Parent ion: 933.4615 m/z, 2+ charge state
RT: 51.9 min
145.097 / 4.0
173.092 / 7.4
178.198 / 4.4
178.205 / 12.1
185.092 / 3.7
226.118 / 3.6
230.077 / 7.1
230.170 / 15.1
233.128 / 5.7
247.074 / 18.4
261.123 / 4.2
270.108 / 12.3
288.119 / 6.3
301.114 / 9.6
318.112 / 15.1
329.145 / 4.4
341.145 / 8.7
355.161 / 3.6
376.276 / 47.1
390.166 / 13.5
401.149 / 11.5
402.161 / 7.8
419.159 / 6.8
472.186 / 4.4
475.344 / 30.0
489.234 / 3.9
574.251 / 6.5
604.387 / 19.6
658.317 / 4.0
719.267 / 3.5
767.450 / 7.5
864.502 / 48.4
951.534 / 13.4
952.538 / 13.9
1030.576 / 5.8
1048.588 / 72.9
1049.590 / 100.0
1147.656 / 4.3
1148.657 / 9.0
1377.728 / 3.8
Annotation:
m/z 376.276: y1+
m/z 475.344: y2+
m/z 604.387: y3+
m/z 767.450: y4+
m/z 864.502: y5+
m/z 951.534: y6+
m/z 1048.588: y7+
m/z 1147.656: y8+
m/z 247.074: b2+
m/z 318.112: b3+
m/z 419.159: b4+
m/z 719.267: b7+
m/z 1030.576: y7-H2O+
m/z 401.149: b4-H2O+
m/z 472.186: b5-H2O+
m/z 145.097: internal AT-CO
m/z 173.092: internal AT
m/z 185.092: internal PS
m/z 230.077: internal ND
m/z 233.128: internal PY-CO
m/z 261.123: internal PY
m/z 270.108: internal DAT-H2O
m/z 288.119: internal DAT
m/z 301.114: internal AND
m/z 329.145: internal NDV
m/z 390.166: internal PYE
m/z 402.161: internal TAND
m/z 489.234: internal PYEV
m/z 574.251: internal PSPYE
m/z 230.170: cleaved tag
m/z 952.538: y6+ isotope
ID: MDATANDVPSPYEVK(tmt)
Estimated probability: 0.99
Modifications: a TMT 6/10/11-plex tag on K15
Molecular formula: C78[13C]4H129N18[15N]O28S
Monoisotopic mass: 1864.9080 Da
Error: +0.3 ppm
Intensity explained: 74%
Protein: Protein disulfide-isomerase A3 (Pdia3, P27773)
Residues: 434-448
Protein's organism: Mus musculus
Observed mass: 1864.908 Da

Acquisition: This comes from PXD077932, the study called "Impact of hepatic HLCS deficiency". The sample derives from Mus musculus. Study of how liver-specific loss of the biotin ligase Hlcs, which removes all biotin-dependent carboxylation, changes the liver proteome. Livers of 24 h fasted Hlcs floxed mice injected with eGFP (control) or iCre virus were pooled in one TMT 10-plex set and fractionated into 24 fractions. Sample conditions: run type: fraction series; material: liver; genotype: Hlcs floxed; time: 24 h fasted; tmt mix: eGFP-injected control and iCre-injected Hlcs liver knockout; fraction: 9. Enzymatic digestion was performed using trypsin. Instrument: Orbitrap Fusion Lumos (fragmentation by HCD).